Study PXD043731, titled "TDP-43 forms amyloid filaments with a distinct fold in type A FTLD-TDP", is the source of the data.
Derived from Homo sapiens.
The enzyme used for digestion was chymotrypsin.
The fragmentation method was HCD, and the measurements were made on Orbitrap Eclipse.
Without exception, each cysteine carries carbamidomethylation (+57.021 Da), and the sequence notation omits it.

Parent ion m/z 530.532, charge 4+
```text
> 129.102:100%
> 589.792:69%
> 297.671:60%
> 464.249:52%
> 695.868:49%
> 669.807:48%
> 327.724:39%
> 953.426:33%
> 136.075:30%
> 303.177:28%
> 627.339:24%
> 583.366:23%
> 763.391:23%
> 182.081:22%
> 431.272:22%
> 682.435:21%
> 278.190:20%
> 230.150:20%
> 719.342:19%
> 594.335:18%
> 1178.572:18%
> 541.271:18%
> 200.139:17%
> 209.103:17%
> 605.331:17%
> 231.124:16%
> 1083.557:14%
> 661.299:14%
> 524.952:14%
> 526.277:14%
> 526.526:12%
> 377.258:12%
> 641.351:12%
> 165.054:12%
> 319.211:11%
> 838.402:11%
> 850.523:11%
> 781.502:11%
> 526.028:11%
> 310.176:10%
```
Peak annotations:
ion	m/z
immonium Y	136.075
int. KA	200.139
y4^2	297.671
y2	303.177
y3	431.272
prec-H2O^4	526.028
prec-NH3^4	526.277
prec-NH3^4 13C	526.526
y8^2	541.271
b5	583.366
y9^2	589.792
y4	594.335
b11^2	641.351
y10-NH3^2	661.299
y10^2	669.807
b6	682.435
y11^2	719.342
b13^2	763.391
b7	781.502
y6	838.402
y7	953.426
y9	1178.572
Proposed sequence: QRKAVVVCPKDEDYKQR
Estimated confidence: 99%
Modified residues: only the fixed ones; Calculated monoisotopic mass: 2118.1004 Da; Matched intensity: 54%; Backbone bonds with an ion: 10 of 16; Protein match: Heterogeneous nuclear ribonucleoprotein U (HNRNPU, Q00839); Organism: Homo sapiens; Cleavage: one end was not made by the enzyme